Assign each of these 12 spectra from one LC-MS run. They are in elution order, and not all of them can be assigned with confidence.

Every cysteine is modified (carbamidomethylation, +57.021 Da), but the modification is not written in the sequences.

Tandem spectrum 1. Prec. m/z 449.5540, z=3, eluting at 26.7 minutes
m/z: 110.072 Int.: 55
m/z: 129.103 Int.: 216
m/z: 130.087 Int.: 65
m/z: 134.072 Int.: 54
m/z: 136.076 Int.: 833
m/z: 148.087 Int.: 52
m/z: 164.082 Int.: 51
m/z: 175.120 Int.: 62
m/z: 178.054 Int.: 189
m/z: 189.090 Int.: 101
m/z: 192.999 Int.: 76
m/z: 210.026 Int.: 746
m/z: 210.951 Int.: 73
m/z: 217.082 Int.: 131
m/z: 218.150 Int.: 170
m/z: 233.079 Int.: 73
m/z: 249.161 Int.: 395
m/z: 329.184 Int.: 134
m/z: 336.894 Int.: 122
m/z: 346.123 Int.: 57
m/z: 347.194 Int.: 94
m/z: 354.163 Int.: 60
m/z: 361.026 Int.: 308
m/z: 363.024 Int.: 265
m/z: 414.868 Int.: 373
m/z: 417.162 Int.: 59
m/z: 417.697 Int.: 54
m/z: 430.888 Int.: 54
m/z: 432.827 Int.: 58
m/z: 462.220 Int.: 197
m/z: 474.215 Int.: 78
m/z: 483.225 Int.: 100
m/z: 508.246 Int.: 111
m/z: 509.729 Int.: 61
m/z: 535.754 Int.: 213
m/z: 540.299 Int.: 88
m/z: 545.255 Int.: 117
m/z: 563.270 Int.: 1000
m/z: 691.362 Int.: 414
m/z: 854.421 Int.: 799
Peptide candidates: {"YLSEYKTDEAK": "99%"}
Monoisotopic mass: 1345.6402 Da | Precursor error: +0.0 ppm | Explained intensity: 60% | Measured neutral mass: 1345.640 Da | Residues whose order the peaks leave open: Y1-L2, S3-E4, A10-K11
Matched peaks: 563.270 (y5), 136.076 (immonium Y), 854.421 (y7), 691.362 (y6), 249.161 (a2), 129.103 (y1-H2O), 535.754 (y9^2), 462.220 (y4), 218.150 (y2), 329.184 (y3-H2O), 217.082 (SE internal), 545.255 (y5-H2O), 347.194 (y3), 130.087 (y1-NH3), 417.162 (TDEA internal), 346.123 (TDE internal)

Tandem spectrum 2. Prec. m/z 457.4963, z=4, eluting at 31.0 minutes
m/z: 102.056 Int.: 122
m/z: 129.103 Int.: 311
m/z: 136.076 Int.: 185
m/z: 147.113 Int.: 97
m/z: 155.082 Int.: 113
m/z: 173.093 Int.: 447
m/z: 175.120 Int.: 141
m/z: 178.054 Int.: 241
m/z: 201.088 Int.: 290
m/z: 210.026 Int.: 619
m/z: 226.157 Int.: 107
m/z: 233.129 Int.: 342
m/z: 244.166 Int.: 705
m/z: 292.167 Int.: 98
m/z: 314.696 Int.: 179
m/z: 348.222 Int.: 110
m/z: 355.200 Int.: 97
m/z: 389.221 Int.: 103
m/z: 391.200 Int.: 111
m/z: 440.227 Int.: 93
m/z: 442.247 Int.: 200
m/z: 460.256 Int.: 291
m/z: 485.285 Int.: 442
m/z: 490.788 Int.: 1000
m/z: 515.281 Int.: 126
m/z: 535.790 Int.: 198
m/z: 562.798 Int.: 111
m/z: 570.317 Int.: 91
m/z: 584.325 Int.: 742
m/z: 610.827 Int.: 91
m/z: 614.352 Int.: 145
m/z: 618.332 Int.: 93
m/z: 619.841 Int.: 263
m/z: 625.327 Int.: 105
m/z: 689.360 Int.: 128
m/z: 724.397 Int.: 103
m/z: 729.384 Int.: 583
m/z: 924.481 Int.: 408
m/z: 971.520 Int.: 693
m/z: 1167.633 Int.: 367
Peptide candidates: {"AEPYKAPVGGKDVAAEPK": "99%"}
Monoisotopic mass: 1825.9574 Da | Precursor error: -0.7 ppm | Explained intensity: 56% | Measured neutral mass: 1825.956 Da | Residues whose order the peaks leave open: A1-E2, P3-K5, G9-K11, A14-E16
Matched peaks: 584.325 (y12^2), 244.166 (y2), 971.520 (y10), 729.384 (y7), 173.093 (a2), 1167.633 (y12), 129.103 (y1-H2O), 460.256 (PYKA internal), 201.088 (b2), 619.841 (y13^2), 535.790 (y11^2), 136.076 (immonium Y), 614.352 (y6), 515.281 (y5), 102.056 (immonium E), 226.157 (y2-H2O), 389.221 (PYK internal), 292.167 (YK internal), 355.200 (y3-H2O), 147.113 (y1)

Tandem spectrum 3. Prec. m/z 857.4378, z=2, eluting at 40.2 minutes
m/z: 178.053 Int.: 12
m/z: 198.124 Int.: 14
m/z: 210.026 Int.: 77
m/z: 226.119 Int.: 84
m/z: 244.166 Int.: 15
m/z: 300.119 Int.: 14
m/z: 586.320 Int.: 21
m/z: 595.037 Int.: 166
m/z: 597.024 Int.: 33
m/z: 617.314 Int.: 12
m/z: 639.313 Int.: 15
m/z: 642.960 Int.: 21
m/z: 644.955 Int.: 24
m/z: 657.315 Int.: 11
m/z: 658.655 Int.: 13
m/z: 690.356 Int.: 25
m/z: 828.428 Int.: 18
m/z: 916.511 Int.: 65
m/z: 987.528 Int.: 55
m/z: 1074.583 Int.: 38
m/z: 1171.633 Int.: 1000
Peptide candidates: {"STEPQPSASATAAVATPK": "90%"}
Monoisotopic mass: 1712.8581 Da | Precursor error: +1.7 ppm | Explained intensity: 74% | Measured neutral mass: 1712.861 Da | Residues whose order the peaks leave open: S1-Q5, S7-A8, S9-T16, P17-K18
Matched peaks: 1171.633 (y13), 226.119 (PQ internal), 916.511 (y10), 1074.583 (y12), 690.356 (y15-NH3^2), 586.320 (y13^2), 244.166 (y2), 198.124 (PQ-CO internal), 300.119 (b3-H2O)

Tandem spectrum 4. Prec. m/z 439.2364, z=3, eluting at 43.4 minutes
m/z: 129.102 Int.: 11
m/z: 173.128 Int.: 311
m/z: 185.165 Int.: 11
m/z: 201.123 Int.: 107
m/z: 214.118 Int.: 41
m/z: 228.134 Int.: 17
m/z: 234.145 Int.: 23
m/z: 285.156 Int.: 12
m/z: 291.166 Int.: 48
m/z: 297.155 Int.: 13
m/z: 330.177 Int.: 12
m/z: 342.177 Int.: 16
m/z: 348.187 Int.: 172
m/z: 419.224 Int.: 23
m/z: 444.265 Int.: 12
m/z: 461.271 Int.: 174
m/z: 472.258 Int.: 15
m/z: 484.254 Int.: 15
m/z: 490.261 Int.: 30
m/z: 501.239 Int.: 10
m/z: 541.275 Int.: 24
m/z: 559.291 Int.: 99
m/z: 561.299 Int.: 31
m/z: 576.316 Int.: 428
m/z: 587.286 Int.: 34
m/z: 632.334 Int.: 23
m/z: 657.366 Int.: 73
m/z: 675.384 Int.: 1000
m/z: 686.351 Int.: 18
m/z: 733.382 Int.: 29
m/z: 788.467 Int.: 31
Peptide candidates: {"GAAAAAAVTAAAGSAGK": "90%"}
Monoisotopic mass: 1314.6892 Da | Precursor error: -1.4 ppm | Explained intensity: 6% | Measured neutral mass: 1314.687 Da | Residues whose order the peaks leave open: G1-A5, G13-K17
Matched peaks: 561.299 (y7), 490.261 (y6), 733.382 (y9), 419.224 (y5), 632.334 (y8), 342.177 (b5), 484.254 (b7), 129.102 (y1-H2O)

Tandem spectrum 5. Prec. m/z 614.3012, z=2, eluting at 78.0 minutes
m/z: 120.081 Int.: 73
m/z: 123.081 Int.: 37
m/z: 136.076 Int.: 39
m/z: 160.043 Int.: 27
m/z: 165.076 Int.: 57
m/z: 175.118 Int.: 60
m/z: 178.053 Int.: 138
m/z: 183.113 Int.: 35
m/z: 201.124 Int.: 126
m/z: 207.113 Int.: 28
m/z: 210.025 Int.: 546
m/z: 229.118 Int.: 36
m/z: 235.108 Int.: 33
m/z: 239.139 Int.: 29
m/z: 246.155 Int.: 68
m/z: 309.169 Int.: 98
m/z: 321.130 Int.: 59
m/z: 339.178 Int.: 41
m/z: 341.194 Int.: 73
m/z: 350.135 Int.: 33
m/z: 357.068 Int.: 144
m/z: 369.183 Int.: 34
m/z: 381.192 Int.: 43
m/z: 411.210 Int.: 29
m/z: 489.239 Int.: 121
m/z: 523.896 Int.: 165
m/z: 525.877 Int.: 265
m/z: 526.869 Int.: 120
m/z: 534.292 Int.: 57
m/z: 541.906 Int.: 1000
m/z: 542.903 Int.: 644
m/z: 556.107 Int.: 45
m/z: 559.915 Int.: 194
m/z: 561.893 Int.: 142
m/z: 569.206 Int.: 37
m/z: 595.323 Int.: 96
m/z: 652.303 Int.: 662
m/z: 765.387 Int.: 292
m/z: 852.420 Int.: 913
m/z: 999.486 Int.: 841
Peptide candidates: {"EVFSLYNEAR": "99%"}
Monoisotopic mass: 1226.5932 Da | Precursor error: -4.3 ppm | Explained intensity: 44% | Measured neutral mass: 1226.588 Da | Residues whose order the peaks leave open: E1-V2, N7-E8
Matched peaks: 852.420 (y7), 999.486 (y8), 652.303 (y5), 765.387 (y6), 201.124 (a2), 489.239 (y4), 120.081 (immonium F), 246.155 (y2), 175.118 (y1), 136.076 (immonium Y), 229.118 (b2), 235.108 (FS internal), 207.113 (FS-CO internal)

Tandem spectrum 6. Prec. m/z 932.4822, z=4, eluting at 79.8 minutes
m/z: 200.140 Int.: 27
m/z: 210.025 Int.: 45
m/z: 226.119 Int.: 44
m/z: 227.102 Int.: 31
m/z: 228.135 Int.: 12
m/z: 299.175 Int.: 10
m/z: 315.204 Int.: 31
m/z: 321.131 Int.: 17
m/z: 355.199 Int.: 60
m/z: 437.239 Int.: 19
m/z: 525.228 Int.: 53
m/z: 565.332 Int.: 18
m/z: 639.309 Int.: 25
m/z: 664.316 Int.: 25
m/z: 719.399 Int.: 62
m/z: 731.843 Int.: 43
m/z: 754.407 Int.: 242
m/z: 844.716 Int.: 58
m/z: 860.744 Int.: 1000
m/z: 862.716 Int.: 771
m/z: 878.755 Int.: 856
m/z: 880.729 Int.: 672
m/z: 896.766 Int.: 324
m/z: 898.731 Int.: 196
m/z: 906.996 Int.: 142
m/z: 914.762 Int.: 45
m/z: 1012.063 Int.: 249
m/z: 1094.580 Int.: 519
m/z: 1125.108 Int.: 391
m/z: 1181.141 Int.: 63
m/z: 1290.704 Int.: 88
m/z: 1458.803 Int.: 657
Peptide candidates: {"QVASEM(ox)KTAFGSPQPEPLPEKPAPVPAATPEVNPAK": "90%"}
Monoisotopic mass: 3725.8975 Da | Precursor error: +0.6 ppm | Explained intensity: 36% | Measured neutral mass: 3725.900 Da | Residues whose order the peaks leave open: Q1-V2, S4-Q14, P15-E16, P17-L18, P19-K21, P22-A23, P24-V25, P26-T29, P30-N33, P34-K36
Matched peaks: 1458.803 (y15), 1094.580 (y11), 1125.108 (y22^2), 1012.063 (y20^2), 754.407 (y7), 906.996 (y18^2), 1290.704 (y13), 355.199 (PEK internal), 315.204 (y3), 200.140 (a2), 437.239 (PEPL internal), 565.332 (PLPEK internal), 228.135 (b2), 299.175 (b3)

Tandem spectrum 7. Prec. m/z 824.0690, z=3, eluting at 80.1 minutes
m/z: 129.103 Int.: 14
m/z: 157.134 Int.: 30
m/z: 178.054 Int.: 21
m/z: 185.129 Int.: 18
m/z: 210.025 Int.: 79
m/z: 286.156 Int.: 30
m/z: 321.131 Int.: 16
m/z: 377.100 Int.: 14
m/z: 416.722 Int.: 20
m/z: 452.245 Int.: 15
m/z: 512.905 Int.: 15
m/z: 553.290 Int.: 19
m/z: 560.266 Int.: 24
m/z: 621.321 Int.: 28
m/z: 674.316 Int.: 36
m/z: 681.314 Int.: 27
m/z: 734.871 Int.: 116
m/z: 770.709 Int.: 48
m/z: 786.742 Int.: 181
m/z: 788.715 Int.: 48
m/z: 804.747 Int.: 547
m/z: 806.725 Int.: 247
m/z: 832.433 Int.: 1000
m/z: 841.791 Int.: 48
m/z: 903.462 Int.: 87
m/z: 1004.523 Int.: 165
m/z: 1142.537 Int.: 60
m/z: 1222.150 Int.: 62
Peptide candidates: {"ALETYVKTDCPSTTAPSSTVWR": "60%"}
Measured neutral mass: 2469.185 Da
Matched peaks: 832.433 (y7), 1004.523 (y9), 903.462 (y8), 674.316 (b12-H2O^2), 286.156 (VW internal), 157.134 (a2), 416.722 (y7^2), 553.290 (y10^2), 185.129 (b2), 452.245 (y8^2)

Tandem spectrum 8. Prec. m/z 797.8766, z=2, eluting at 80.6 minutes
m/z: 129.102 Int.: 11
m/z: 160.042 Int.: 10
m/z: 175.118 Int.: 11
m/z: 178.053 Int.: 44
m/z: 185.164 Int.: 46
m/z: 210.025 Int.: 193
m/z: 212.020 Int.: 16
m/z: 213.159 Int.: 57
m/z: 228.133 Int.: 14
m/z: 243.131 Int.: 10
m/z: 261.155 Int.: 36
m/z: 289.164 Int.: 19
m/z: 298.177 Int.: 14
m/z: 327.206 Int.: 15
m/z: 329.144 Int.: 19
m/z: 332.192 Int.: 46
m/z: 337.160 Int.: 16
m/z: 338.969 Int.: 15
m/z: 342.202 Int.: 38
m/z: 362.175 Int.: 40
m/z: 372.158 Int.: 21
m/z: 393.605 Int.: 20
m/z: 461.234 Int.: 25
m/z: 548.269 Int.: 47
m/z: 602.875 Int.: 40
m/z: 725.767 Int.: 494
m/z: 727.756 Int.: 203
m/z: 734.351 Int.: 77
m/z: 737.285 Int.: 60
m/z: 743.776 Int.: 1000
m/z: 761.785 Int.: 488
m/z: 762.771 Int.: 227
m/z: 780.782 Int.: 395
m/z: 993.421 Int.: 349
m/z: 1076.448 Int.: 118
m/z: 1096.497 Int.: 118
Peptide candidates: {"VLELM(ox)GSDWSEAGGK": "99%"}
Monoisotopic mass: 1593.7345 Da | Precursor error: +2.6 ppm | Explained intensity: 17% | Measured neutral mass: 1593.739 Da | Residues whose order the peaks leave open: V1-L2, L4-M5, G6-D8, G13-K15
Matched peaks: 993.421 (y10), 734.351 (y7), 213.159 (b2), 548.269 (y6), 332.192 (y4), 185.164 (a2), 342.202 (b3), 261.155 (y3), 461.234 (y5), 129.102 (y1-H2O)

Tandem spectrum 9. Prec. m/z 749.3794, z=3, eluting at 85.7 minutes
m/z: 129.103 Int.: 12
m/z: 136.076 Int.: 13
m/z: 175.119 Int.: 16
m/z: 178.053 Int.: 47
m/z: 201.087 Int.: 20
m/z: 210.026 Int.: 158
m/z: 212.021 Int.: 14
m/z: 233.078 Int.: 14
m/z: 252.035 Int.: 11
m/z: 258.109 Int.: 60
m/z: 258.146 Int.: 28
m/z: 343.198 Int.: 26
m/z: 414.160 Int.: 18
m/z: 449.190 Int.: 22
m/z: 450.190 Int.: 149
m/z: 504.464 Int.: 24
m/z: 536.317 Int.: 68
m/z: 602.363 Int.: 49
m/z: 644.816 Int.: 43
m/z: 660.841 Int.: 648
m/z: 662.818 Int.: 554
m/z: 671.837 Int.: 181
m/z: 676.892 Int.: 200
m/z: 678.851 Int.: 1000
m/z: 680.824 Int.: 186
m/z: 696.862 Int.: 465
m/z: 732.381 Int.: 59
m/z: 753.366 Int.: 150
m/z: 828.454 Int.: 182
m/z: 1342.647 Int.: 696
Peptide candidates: {"AEGISAVLYPNDSTPEGKELR": "90%"}
Monoisotopic mass: 2245.1226 Da | Precursor error: -2.8 ppm | Explained intensity: 28% | Measured neutral mass: 2245.116 Da | Residues whose order the peaks leave open: A1-E2, I4-L8, P10-T14, P15-E16, G17-L20
Matched peaks: 1342.647 (y12), 828.454 (y7), 671.837 (y12^2), 753.366 (y13^2), 258.109 (b3), 602.363 (y5), 258.146 (GIS internal), 201.087 (b2), 414.160 (PNDS internal), 175.119 (y1), 136.076 (immonium Y)

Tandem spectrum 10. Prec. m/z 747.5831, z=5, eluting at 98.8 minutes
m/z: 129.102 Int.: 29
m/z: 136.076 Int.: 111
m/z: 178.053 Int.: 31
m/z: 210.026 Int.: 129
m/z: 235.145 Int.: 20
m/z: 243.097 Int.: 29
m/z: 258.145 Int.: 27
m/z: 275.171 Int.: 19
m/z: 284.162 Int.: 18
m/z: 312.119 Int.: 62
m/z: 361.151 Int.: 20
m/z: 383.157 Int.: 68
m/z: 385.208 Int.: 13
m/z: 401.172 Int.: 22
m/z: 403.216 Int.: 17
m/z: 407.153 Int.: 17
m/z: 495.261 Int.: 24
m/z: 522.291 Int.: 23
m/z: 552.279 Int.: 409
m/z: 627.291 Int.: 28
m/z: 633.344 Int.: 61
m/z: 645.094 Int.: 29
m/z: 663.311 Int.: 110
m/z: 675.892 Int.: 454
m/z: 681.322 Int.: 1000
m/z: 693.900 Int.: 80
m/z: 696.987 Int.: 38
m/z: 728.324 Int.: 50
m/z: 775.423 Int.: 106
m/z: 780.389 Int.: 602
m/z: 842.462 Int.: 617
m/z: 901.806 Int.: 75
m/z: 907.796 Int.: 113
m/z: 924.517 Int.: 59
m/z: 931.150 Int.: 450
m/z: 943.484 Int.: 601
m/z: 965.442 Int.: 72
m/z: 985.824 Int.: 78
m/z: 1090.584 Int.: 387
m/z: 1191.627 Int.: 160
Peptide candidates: {"(ac)-AESAGKPLKHLEFVHTYAHKFASGAAYVEGGYQK": "90%"}
Monoisotopic mass: 3732.8689 Da | Precursor error: +2.7 ppm | Explained intensity: 50% | Measured neutral mass: 3732.879 Da | Residues whose order the peaks leave open: A1-E2, S3-K9, H10-V14, H15-A26, G31-Y32, Q33-K34
Matched peaks: 681.322 (y6), 780.389 (y7), 931.150 (b26^3), 552.279 (y5), 136.076 (immonium Y), 663.311 (y6-H2O), 775.423 (b14^2), 383.157 (b4-H2O), 312.119 (b3-H2O), 924.517 (b9), 243.097 (b2), 129.102 (y1-H2O), 258.145 (y2-NH3), 495.261 (y4), 522.291 (b10-H2O^2), 275.171 (y2)
Probably mixed in: STLTFTPEAEGLVK, 2+, precursor 746.90. Ions: 403.216 (b4), 842.462 (y8), 1090.584 (y10), 1191.627 (y11)

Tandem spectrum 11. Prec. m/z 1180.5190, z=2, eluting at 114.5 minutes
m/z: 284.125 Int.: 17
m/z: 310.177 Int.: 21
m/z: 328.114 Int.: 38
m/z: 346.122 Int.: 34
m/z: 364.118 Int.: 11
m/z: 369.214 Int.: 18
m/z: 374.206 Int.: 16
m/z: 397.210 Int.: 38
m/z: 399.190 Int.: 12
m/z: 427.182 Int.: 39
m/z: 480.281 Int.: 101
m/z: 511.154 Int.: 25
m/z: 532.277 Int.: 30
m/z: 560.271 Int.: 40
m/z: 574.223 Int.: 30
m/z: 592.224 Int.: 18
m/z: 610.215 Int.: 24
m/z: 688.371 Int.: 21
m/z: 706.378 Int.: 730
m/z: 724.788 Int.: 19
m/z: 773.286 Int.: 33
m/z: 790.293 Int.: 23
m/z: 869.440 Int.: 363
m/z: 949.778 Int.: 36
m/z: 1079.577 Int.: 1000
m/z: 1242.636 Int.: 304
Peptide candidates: {"ESEVM(ox)TDM(ox)YYPIYPEGLYK": "90%"}
Monoisotopic mass: 2359.0276 Da | Precursor error: -1.8 ppm | Explained intensity: 94% | Measured neutral mass: 2359.023 Da | Residues whose order the peaks leave open: E1-E3, V4-M5, T6-Y9, P11-I12, P14-E15, G16-L17, Y18-K19
Matched peaks: 1079.577 (y9), 706.378 (y6), 869.440 (y7), 1242.636 (y10), 480.281 (y4), 560.271 (PEGLY internal), 427.182 (b4-H2O), 328.114 (b3-H2O), 397.210 (PEGL internal), 346.122 (b3), 574.223 (b5-H2O), 511.154 (M(ox)TDM(ox) internal), 790.293 (b7-H2O), 688.371 (y6-H2O), 310.177 (y2), 592.224 (b5), 284.125 (PEG internal), 374.206 (YPI internal), 364.118 (M(ox)TD internal)

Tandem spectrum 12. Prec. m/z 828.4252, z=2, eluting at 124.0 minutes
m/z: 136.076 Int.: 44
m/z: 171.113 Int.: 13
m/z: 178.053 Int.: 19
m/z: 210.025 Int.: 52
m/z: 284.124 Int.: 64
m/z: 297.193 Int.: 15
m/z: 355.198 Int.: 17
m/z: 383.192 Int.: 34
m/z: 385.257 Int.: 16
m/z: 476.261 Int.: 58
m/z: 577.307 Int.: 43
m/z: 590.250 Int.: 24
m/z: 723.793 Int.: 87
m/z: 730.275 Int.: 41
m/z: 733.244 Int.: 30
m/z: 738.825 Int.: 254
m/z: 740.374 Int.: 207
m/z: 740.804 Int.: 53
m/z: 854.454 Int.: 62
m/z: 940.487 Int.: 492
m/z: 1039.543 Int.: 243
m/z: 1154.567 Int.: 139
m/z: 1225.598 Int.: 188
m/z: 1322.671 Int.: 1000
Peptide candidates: {"AVYPADVSIYTPFGR": "99%"}
Monoisotopic mass: 1654.8355 Da | Precursor error: +0.2 ppm | Explained intensity: 73% | Measured neutral mass: 1654.836 Da | Residues whose order the peaks leave open: A1-V2, P4-A5, S8-I9, P12-R15
Matched peaks: 1322.671 (y12), 940.487 (y8), 1039.543 (y9), 740.374 (y6), 1154.567 (y10), 284.124 (PAD internal), 476.261 (y4), 136.076 (immonium Y), 577.307 (y5), 383.192 (PADV internal), 171.113 (b2)

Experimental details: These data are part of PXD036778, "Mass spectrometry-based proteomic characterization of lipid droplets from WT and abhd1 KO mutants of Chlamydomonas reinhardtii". Sample source (organism): Chlamydomonas reinhardtii. Lipid droplets isolated by sucrose gradient flotation from French-press lysed N-starved cells, detergent and salt washed, trypsin digested, nanoLC-MS/MS on Q Exactive HF, label-free. Experimental condition: material: isolated lipid droplets; treatment: nitrogen starvation; genotype: wild type. Digestion enzyme: trypsin. The instrument was Q Exactive HF.